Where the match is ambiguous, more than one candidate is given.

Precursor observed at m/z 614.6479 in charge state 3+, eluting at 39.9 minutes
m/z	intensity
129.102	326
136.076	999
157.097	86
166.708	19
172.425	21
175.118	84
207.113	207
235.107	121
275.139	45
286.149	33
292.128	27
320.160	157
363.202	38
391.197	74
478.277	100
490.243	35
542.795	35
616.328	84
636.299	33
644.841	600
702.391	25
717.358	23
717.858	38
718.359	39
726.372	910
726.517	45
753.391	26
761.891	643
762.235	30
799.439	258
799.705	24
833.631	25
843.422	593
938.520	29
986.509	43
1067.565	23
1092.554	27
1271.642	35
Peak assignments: 175.118 y_1, 702.391 y_6, 799.439 y_7, 478.277 y_8^2, 542.795 y_9^2, 616.328 y_10^2, 644.841 y_11^2, 726.372 y_12^2, 761.891 y_13^2, 843.422 y_14^2, 157.097 b_2, 320.160 b_3, 391.197 b_4, 286.149 y_2-17, 938.520 y_8-17, 1067.565 y_9-17, 1271.642 y_11-17, 717.858 y_12-17^2, 129.102 a_2, 363.202 a_4, 207.113 int. YA-28, 235.107 int. YA, 292.128 int. AYG, 490.243 int. GFER, 136.076 imm(Y), 718.359 y_12-17^2 isotope
Sequences that fit:
  GVYAYGFERPSAIQQR (near certain, 99%)
Mods: none
Formula: C83H124N24O24
Precursor error: -0.1 ppm
Share of listed intensity explained: 94%
Protein: RNA helicase (ASPBRDRAFT_378472, A0A1L9UVV3)
Order taken from the database: G1-V2, S11-Q15

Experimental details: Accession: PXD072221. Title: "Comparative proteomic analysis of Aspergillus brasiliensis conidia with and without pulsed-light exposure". Sample: Aspergillus brasiliensis CBS 101740. Recorded for this sample: strain: CBS 101740; material: conidia; treatment: pulsed light; dose: 1.24 J/cm2. The digestion used trypsin. The instrument in this experiment was Q Exactive HF.